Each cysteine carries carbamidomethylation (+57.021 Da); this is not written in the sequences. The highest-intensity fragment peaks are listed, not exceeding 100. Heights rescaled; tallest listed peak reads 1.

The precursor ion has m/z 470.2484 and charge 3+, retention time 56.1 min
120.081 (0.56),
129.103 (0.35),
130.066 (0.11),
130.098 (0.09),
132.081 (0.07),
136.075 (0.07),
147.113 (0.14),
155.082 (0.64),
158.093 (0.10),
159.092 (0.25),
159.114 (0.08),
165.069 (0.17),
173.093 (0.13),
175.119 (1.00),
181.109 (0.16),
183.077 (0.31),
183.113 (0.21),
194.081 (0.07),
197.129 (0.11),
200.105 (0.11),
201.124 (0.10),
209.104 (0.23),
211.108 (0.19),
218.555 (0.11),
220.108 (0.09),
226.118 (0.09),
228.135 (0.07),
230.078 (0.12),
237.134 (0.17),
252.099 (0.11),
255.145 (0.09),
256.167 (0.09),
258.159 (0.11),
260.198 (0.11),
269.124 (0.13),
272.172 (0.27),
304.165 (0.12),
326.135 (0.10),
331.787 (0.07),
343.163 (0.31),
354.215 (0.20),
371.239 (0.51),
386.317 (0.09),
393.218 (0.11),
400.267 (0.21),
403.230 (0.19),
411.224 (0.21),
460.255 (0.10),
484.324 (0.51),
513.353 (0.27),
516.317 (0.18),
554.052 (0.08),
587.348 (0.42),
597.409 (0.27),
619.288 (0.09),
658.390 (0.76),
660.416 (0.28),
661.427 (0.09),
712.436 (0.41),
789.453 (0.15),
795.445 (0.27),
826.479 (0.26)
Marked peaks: 175.119 (y1 +R), 304.165 (y2 +E), 403.230 (y3 +V), 516.317 (y4 +L), 587.348 (y5 +A), 658.390 (y6 +A), 795.445 (y7 +H), 158.093 (y1-NH3), 183.077 (b2-H2O), 173.093 (a2), 256.167 (AAL internal), 159.092 (immonium W)
Possible peptides:
#1 EAQWVHAALVER 99%
Elemental formula: C63H97N19O18 | Precursor error: -1.8 ppm | Intensity explained: 29% | Bonds covered: 7 of 11 | Taxon: Proteus mirabilis | Neutral mass: 1407.723 Da | Residues the ladder does not order: E1-V5

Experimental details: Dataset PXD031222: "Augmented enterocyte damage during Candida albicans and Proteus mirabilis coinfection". Organisms in this study: Candida albicans and Proteus mirabilis HI4320. Recorded for this sample: strain: HI4320; medium: KBM cell culture medium; treatment: none (unconditioned medium); time: 5 h. The protein sample was treated with trypsin for digestion. The experiment used Q Exactive HF as its mass spectrometer.